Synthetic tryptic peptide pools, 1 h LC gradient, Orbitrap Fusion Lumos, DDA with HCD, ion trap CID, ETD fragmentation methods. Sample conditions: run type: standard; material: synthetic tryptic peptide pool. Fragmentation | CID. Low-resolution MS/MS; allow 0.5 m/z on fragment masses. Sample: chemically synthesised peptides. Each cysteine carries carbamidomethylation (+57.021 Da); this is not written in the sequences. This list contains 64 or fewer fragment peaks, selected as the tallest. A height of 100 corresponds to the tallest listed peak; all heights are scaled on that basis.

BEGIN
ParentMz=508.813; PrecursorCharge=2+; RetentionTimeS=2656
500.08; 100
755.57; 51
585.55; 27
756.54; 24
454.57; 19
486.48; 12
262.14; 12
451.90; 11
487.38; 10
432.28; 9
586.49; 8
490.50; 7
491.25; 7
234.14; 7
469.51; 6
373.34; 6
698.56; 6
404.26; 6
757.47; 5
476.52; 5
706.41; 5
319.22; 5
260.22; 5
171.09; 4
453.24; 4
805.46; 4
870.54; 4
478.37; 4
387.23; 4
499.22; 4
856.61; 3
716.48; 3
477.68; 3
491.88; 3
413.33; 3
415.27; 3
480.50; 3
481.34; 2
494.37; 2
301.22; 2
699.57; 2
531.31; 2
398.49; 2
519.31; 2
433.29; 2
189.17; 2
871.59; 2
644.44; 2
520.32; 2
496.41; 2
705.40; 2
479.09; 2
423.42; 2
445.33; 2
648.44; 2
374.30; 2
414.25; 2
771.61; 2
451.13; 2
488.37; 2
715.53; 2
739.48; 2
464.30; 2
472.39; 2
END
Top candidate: CTGIVLLIK (99%)
PTMs: only the fixed ones
Theoretical neutral mass: 1015.6100 Da
Share of listed intensity explained: 68%
Bond coverage: 8 of 8
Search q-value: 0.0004
Precursor neutral mass: 1015.611 Da
Peaks accounted for: 234.14 -> a2; 260.22 -> y2; 262.14 -> b2; 301.22 -> b3-H2O; 319.22 -> b3; 373.34 -> y3; 374.30 -> y3 isotope; 404.26 -> a4; 432.28 -> b4; 433.29 -> b4 isotope; 486.48 -> y4; 500.08 -> precursor-H2O++; 531.31 -> b5; 585.55 -> y5; 586.49 -> y5 isotope; 644.44 -> b6; 698.56 -> y6; 699.57 -> y6 isotope; 739.48 -> b7-H2O; 755.57 -> y7; 756.54 -> y7 isotope; 757.47 -> b7; 856.61 -> y8; 870.54 -> b8; 871.59 -> b8 isotope